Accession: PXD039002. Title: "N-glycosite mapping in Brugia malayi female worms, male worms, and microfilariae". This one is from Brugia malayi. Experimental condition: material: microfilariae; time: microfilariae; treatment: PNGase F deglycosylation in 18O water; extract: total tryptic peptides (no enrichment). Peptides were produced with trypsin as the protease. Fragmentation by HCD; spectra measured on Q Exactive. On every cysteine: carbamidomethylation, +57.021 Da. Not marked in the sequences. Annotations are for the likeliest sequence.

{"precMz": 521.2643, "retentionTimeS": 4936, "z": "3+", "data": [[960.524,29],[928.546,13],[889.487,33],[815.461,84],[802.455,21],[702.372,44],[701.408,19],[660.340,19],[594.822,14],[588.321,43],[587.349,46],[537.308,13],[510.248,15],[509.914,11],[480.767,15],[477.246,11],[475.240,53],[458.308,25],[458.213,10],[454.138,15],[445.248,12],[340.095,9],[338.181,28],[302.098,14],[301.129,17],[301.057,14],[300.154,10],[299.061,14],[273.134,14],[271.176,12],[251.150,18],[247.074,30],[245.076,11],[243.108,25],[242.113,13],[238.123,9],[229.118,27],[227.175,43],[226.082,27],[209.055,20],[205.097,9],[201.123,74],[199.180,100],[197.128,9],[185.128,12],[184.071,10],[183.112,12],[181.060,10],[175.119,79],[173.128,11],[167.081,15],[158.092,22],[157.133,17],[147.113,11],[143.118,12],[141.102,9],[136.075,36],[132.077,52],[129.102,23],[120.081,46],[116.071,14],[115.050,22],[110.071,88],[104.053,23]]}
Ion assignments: {"104.053": "imm(M)", "110.071": "imm(H)", "136.075": "imm(Y)", "158.092": "y1-NH3", "175.119": "y1", "226.082": "b2-NH3", "238.123": "y3 2+", "243.108": "b2", "300.154": "internal DIA", "338.181": "y2", "445.248": "y7 2+", "458.213": "y3-NH3", "475.240": "y3", "480.767": "y8 2+", "537.308": "y9 2+", "588.321": "y4", "594.822": "y10 2+", "660.340": "y11 2+", "701.408": "y5", "802.455": "y6", "889.487": "y7", "960.524": "y8"}
Putative IDs:
#1 NQMDIASTLLHYR | 99%
Chemical formula: C67H108N20O21S | Matched intensity: 39% | Bonds covered: 11 of 12 | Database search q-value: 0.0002 | Observed mass: 1560.771 Da | Order not shown by the fragments: N1-Q2